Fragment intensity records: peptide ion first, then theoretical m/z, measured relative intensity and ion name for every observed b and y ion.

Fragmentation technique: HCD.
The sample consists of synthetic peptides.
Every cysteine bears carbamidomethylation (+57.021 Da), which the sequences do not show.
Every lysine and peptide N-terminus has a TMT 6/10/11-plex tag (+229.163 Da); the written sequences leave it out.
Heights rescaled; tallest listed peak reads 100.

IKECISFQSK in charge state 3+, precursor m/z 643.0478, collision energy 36
mz:495.296 int:100 b4²⁺
mz:595.354 int:89 b6²⁺
mz:825.467 int:85 y5
mz:463.308 int:78 y2
mz:591.366 int:58 y3
mz:551.838 int:54 b5²⁺
mz:738.435 int:47 y4
mz:732.918 int:43 b8²⁺
mz:792.945 int:39 y9²⁺
mz:415.281 int:36 b3²⁺
mz:376.276 int:33 y1
mz:668.889 int:32 b7²⁺
mz:343.254 int:19 b1
mz:938.551 int:18 y6
mz:1098.582 int:18 y7
mz:776.434 int:12 b9²⁺
mz:1189.702 int:12 b6
mz:350.760 int:11 b2²⁺
mz:1227.624 int:11 y8
mz:989.585 int:10 b4
mz:1102.669 int:10 b5
mz:1336.770 int:7 b7
mz:829.555 int:6 b3
mz:1464.828 int:6 b8
mz:700.512 int:5 b2
mz:232.158 int:2 y2²⁺
mz:296.187 int:2 y3²⁺
mz:1551.860 int:2 b9
mz:369.721 int:1 y4²⁺

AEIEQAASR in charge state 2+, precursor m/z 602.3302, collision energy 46
mz:430.250 int:100 b2
mz:175.119 int:87 y1
mz:672.377 int:82 b4
mz:543.334 int:72 b3
mz:800.435 int:43 b5
mz:532.284 int:30 y5
mz:301.207 int:29 b1
mz:774.410 int:22 y7
mz:262.151 int:11 y2
mz:871.472 int:11 b6
mz:903.453 int:11 y8
mz:333.188 int:10 y3
mz:404.225 int:10 y4
mz:661.326 int:10 y6
mz:942.509 int:3 b7

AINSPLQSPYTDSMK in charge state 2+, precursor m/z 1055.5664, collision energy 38
mz:301.207 int:100 b1
mz:376.276 int:94 y1
mz:594.348 int:93 y3
mz:528.334 int:77 b3
mz:615.366 int:63 b4
mz:1070.539 int:61 y7
mz:414.291 int:57 b2
mz:953.562 int:30 b7
mz:1157.571 int:30 y8
mz:825.503 int:24 b6
mz:1040.594 int:20 b8
mz:709.375 int:19 y4
mz:810.423 int:19 y5
mz:507.316 int:18 y2
mz:1495.766 int:9 y11
mz:1285.630 int:6 y9
mz:712.419 int:4 b5

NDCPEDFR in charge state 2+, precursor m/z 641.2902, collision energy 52
mz:322.187 int:100 y2
mz:175.119 int:70 y1
mz:459.240 int:40 b2
mz:344.213 int:19 b1
mz:619.271 int:9 b3
mz:437.214 int:2 y3
mz:823.340 int:2 y6
mz:663.310 int:1 y5

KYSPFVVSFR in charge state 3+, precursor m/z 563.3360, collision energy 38
mz:541.326 int:100 b5²⁺
mz:419.265 int:77 b3²⁺
mz:175.119 int:74 y1
mz:590.860 int:72 b6²⁺
mz:294.218 int:37 b1²⁺
mz:851.477 int:34 y7
mz:375.749 int:32 b2²⁺
mz:640.394 int:23 b7²⁺
mz:508.288 int:21 y4
mz:607.356 int:19 y5
mz:754.425 int:13 y6
mz:409.219 int:12 y3
mz:683.910 int:12 b8²⁺
mz:1101.573 int:12 y9
mz:938.509 int:10 y8
mz:322.187 int:8 y2
mz:587.428 int:8 b1
mz:757.445 int:6 b9²⁺
mz:467.792 int:4 b4²⁺
mz:837.523 int:4 b3
mz:426.242 int:3 y7²⁺
mz:750.491 int:3 b2
mz:1081.645 int:2 b5
mz:1180.713 int:1 b6

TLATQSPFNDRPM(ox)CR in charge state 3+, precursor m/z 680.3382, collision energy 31
mz:368.173 int:100 y5²⁺
mz:831.477 int:48 b6
mz:1304.668 int:46 b10
mz:175.119 int:33 y1
mz:730.888 int:31 b11²⁺
mz:515.339 int:30 b3
mz:744.445 int:28 b5
mz:331.218 int:21 b1
mz:616.387 int:21 b4
mz:579.238 int:18 y4
mz:932.948 int:18 b14²⁺
mz:444.302 int:16 b2
mz:798.356 int:14 y13²⁺
mz:762.838 int:7 y12²⁺
mz:335.150 int:6 y2
mz:604.769 int:6 y9²⁺
mz:735.339 int:5 y5
mz:290.123 int:4 y4²⁺
mz:1075.599 int:4 b8
mz:425.687 int:3 y6²⁺
mz:779.415 int:3 b12²⁺
mz:1111.477 int:3 y8
mz:1189.641 int:3 b9
mz:482.708 int:1 y7²⁺

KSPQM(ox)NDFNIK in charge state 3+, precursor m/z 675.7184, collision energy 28
mz:638.342 int:100 b7²⁺
mz:750.471 int:65 y4
mz:376.276 int:46 y1
mz:603.403 int:35 y3
mz:450.289 int:30 b4²⁺
mz:768.898 int:29 b9²⁺
mz:337.734 int:27 b2²⁺
mz:711.876 int:25 b8²⁺
mz:523.807 int:23 b5²⁺
mz:489.360 int:20 y2
mz:580.829 int:17 b6²⁺
mz:674.460 int:15 b2
mz:825.440 int:15 b10²⁺
mz:979.541 int:15 y6
mz:587.428 int:11 b1
mz:865.498 int:10 y5
mz:294.218 int:8 b1²⁺

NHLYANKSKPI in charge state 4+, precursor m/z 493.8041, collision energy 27
mz:689.927 int:100 y8²⁺
mz:608.395 int:68 y7²⁺
mz:481.272 int:63 b2
mz:297.682 int:42 b3²⁺
mz:582.021 int:41 b9³⁺
mz:229.155 int:21 y2
mz:572.876 int:21 y6²⁺
mz:241.140 int:17 b2²⁺
mz:379.213 int:15 b4²⁺
mz:433.924 int:11 b7³⁺
mz:594.356 int:10 b3
mz:414.732 int:9 b5²⁺
mz:746.469 int:9 y9²⁺
mz:673.445 int:8 y4
mz:515.855 int:6 y5²⁺
mz:497.982 int:5 y9³⁺
mz:471.753 int:4 b6²⁺

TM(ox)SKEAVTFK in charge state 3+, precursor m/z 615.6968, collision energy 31
mz:611.349 int:100 b7²⁺
mz:624.392 int:85 y3
mz:526.297 int:46 b5²⁺
mz:561.815 int:46 b6²⁺
mz:376.276 int:44 y1
mz:723.460 int:44 y4
mz:523.344 int:43 y2
mz:794.497 int:43 y5
mz:640.903 int:31 y7²⁺
mz:331.218 int:26 b1
mz:661.873 int:25 b8²⁺
mz:684.419 int:25 y8²⁺
mz:757.936 int:18 y9²⁺
mz:923.540 int:15 y6
mz:461.775 int:13 b4²⁺
mz:735.407 int:11 b9²⁺
mz:1469.807 int:8 b9
mz:462.274 int:7 y6²⁺
mz:478.253 int:7 b2

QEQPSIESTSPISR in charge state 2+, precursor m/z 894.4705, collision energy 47
mz:358.229 int:100 b1
mz:487.271 int:84 b2
mz:615.330 int:68 b3
mz:175.119 int:60 y1
mz:472.288 int:30 y4
mz:799.415 int:20 b5
mz:262.151 int:16 y2
mz:747.400 int:16 y7
mz:559.320 int:13 y5
mz:1173.611 int:7 y11
mz:660.367 int:6 y6
mz:712.383 int:5 b4
mz:912.499 int:5 b6
mz:1041.541 int:5 b7
mz:876.442 int:4 y8
mz:989.526 int:3 y9
mz:1076.558 int:3 y10

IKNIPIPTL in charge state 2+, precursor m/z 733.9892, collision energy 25
mz:569.392 int:100 b6²⁺
mz:330.202 int:52 y3
mz:1137.776 int:34 b6
mz:464.323 int:20 b4²⁺
mz:927.639 int:17 b4
mz:668.442 int:13 b8²⁺
mz:540.339 int:9 y5
mz:512.850 int:4 b5²⁺
mz:233.150 int:3 y2
mz:343.254 int:2 b1
mz:617.918 int:2 b7²⁺
mz:814.555 int:2 b3
mz:443.286 int:1 y4